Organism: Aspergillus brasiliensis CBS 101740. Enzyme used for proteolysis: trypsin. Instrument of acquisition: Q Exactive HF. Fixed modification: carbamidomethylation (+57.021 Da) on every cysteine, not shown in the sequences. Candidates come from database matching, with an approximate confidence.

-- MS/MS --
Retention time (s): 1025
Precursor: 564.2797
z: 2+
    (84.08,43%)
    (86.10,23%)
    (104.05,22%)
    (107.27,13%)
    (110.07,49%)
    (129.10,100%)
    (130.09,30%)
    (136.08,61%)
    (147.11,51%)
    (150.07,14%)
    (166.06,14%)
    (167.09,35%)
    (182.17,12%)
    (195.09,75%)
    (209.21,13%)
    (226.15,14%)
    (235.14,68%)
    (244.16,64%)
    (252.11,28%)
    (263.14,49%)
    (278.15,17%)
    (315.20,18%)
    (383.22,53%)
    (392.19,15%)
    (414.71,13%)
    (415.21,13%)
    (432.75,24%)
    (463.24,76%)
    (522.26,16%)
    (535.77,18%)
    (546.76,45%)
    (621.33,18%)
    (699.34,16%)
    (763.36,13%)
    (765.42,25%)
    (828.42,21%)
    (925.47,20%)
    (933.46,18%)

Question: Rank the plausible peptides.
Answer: GHGLIEENMK, 0.99

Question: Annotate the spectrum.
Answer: 84.08 -> K-NH3 immonium | 86.10 -> L/I immonium | 104.05 -> M immonium | 110.07 -> H immonium | 129.10 -> y1-H2O | 130.09 -> y1-NH3 | 147.11 -> y1 | 167.09 -> a2 | 195.09 -> b2 | 252.11 -> b3 | 278.15 -> y2 | 392.19 -> y3 | 535.77 -> y9^2 | 763.36 -> y6 | 933.46 -> y8

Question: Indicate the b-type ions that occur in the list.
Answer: b2 and b3.